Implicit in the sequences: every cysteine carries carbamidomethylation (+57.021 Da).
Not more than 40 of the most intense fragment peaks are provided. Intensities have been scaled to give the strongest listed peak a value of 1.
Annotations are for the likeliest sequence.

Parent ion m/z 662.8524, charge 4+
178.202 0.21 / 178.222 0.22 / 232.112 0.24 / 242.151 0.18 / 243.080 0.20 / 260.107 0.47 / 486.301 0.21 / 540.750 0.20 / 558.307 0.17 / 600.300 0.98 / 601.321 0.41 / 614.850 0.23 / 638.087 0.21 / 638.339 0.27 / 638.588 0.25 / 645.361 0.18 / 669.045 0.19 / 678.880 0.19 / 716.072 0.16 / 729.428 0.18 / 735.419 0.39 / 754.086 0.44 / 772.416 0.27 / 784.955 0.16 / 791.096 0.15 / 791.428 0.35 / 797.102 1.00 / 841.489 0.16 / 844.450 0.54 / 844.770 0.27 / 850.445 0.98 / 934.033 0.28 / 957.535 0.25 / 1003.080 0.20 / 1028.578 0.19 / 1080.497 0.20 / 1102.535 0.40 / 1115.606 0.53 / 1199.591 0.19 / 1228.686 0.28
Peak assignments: 486.301 -> y4, 729.428 -> y6 +KD, 844.450 -> y7 +D, 957.535 -> y8 +I, 1028.578 -> y9 +A, 1115.606 -> y10 +S, 558.307 -> y10^2+, 1228.686 -> y11 +I, 614.850 -> y11^2+, 678.880 -> y12^2+ +Q, 735.419 -> y13^2+ +L, 784.955 -> y14^2+ +V, 841.489 -> y15^2+ +L, 934.033 -> y17^2+ +GQ, 716.072 -> y20^3+ +AAH, 754.086 -> y21^3+ +N, 797.102 -> y22^3+ +E, 850.445 -> y23^3+ +C, 638.087 -> y23^4+, 260.107 -> b2 +VC, 1080.497 -> b10, 540.750 -> b10^2+, 232.112 -> a2, 242.151 -> int QL, 638.339 -> y23^4+ isotope, 638.588 -> y23^4+ 2nd isotope
Match: VCENAAHGQLVLQISAIDKDITPR
Match confidence: 99%
Formula: C113H190N34O37S; Explained intensity: 66%; Backbone bonds with an ion: 16 of 23; Organism: Macaca mulatta; Stretches of unproven order: A5-H7, G8-Q9, K19-D20, I21-R24

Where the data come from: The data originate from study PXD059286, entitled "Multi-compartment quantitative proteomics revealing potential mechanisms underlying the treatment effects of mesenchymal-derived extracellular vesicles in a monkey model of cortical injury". The origin of the sample is Macaca mulatta. Sample conditions: material: depleted plasma; health: cortical injury of primary motor cortex; time: 14 days after injury (before second infusion). enzyme=trypsin. MS/MS on Orbitrap Fusion Lumos, fragmentation by HCD.